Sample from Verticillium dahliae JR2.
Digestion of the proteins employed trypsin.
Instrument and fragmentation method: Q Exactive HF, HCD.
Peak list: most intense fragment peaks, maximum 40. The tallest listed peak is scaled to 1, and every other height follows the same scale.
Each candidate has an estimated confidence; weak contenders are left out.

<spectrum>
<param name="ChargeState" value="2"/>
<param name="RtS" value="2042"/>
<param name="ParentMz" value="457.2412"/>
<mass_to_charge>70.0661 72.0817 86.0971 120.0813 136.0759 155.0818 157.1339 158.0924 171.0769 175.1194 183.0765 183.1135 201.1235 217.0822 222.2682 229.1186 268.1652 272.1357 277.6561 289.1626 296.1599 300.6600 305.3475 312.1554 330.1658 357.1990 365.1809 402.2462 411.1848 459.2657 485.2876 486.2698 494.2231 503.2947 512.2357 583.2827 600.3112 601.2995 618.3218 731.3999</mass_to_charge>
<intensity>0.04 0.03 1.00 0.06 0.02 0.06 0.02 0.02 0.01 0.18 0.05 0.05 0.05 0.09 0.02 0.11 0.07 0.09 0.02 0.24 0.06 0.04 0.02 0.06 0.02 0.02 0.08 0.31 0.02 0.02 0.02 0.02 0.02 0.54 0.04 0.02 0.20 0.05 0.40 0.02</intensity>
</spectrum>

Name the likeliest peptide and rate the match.
[Gln->pyro-Glu]-QALDTLNR - 99%

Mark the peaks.
86.0971: immonium L/I, 503.2947: y4, 618.3218: y5, 402.2462: y3, 289.1626: y2, 600.3112: y5-H2O, 175.1194: y1, 229.1186: internal LD, 272.1357: y2-NH3, 217.0822: internal DT, 268.1652: a3, 312.1554: internal LDT-H2O, 296.1599: b3, 155.0818: a2, 601.2995: y5-NH3, 201.1235: internal LD-CO, 183.0765: b2, 512.2357: b5, 300.6600: y5-H2O²⁺, 330.1658: internal LDT, 357.1990: y6-H2O²⁺, 158.0924: y1-NH3, 486.2698: y4-NH3, 731.3999: y6, 494.2231: b5-H2O, 485.2876: y4-H2O, 411.1848: b4

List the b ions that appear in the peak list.
b2, b3, b4 and b5.